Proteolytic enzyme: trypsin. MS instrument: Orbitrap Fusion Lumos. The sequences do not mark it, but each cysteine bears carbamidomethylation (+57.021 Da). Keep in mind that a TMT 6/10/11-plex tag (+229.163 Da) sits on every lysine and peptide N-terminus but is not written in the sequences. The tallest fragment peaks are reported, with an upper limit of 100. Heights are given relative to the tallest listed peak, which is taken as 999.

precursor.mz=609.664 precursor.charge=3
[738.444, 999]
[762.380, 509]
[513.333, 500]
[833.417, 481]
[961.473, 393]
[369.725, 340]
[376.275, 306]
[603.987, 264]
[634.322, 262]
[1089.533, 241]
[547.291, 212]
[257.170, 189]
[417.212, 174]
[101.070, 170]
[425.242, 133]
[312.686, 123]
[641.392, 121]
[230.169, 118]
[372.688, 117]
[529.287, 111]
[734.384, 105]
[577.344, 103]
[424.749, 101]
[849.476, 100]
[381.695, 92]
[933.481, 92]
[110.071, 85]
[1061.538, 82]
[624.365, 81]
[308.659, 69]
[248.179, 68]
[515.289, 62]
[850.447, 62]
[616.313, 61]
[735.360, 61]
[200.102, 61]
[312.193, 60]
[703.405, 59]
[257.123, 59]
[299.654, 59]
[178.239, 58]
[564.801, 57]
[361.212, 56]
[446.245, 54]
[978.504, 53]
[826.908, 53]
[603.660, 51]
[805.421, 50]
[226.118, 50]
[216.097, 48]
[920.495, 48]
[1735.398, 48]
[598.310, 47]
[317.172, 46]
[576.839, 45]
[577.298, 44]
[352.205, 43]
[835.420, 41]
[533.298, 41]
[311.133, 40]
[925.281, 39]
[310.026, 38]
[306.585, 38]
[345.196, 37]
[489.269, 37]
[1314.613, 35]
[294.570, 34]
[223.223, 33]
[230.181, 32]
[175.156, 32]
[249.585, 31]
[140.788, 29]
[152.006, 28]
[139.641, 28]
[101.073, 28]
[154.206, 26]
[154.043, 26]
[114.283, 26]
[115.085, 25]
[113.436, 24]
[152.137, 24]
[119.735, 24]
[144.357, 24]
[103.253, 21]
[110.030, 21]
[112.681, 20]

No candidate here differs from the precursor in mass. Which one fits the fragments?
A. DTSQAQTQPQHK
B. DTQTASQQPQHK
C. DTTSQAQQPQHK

C fits best. How many b and y ions match? 10 for A, 11 for B and 15 for C.

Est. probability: 0.99
What each peak is: Q immonium = 101.070, H immonium = 110.071, internal-QA = 200.102, internal-SQ = 216.097, internal-QP = 226.118, whole tag = 230.169, internal-QQ = 257.123, y2^2 = 257.170, y3-17^2 = 312.686, b1 = 345.196, y4-17^2 = 361.212, y4^2 = 369.725, y1 = 376.275, y5-17^2 = 425.242, b2 = 446.245, y6-17^2 = 489.269, y2 = 513.333, y7^2 = 533.298, b3 = 547.291, precursor-18^3 = 603.660, precursor-17^3 = 603.987, b4-18 = 616.313, y3-17 = 624.365, b4 = 634.322, y3 = 641.392, a5 = 734.384, y4 = 738.444, b5 = 762.380, a6 = 805.421, b6 = 833.417, y5-17 = 849.476, a7 = 933.481, b7 = 961.473, a8 = 1061.538, b8 = 1089.533